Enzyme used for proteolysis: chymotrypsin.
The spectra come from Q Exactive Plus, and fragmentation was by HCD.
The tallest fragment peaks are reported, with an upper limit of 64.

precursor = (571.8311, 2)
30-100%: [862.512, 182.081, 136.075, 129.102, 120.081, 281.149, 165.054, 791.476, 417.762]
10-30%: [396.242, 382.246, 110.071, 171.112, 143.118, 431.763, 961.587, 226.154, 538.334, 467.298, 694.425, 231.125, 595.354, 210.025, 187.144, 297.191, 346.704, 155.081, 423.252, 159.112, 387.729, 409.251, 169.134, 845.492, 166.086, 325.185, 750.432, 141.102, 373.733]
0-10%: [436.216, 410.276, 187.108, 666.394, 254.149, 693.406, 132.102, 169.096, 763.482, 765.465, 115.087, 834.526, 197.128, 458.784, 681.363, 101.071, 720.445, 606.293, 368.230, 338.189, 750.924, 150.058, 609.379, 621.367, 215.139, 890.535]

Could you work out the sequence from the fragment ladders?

With a charge of 2+, the precursor at m/z 571.8311 amounts to 1141.648 Da as a neutral molecule.

b ladder from the N-terminus, baseline proton = 1.007:
b2 169.096: +168.089 = possibly A + P
b3 297.191: +128.095 = K
b4 410.276: +113.085 = L/I
b5 538.334: +128.058 = Q
b6 595.354: +57.020 = G
b8 791.476: +196.122 = possibly P + V
b9 862.512: +71.036 = A
b10 961.587: +99.075 = V
Mass difference, last b ion to MH+ minus H2O: 163.06 = Y

Putting the steps together: [168.089 Da]KLQG[196.122 Da]AVY. This is not a full sequence. L is written for L/I.

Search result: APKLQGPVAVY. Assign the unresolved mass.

AP weighs 168.090, for the gap of 168.089.
PV weighs 196.121, for the gap of 196.122.
The peptide's calculated mass is 1141.650 Da.

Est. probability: 99%
Fragment assignments:
- 101.071: imm(Q)
- 136.075: imm(Y)
- 141.102: a2
- 143.118: internal VA-CO
- 155.081: internal GP
- 169.096: b2
- 169.134: internal PV-CO
- 171.112: internal VA
- 182.081: y1
- 197.128: internal PV
- 226.154: internal PK
- 254.149: internal GPV
- 281.149: y2
- 297.191: b3
- 325.185: internal GPVA
- 346.704: b7^2+
- 387.729: b8-NH3^2+
- 396.242: b8^2+
- 410.276: b4
- 431.763: b9^2+
- 467.298: internal PKLQ
- 538.334: b5
- 595.354: b6
- 621.367: internal PKLQGP
- 763.482: a8
- 791.476: b8
- 845.492: b9-NH3
- 862.512: b9
- 961.587: b10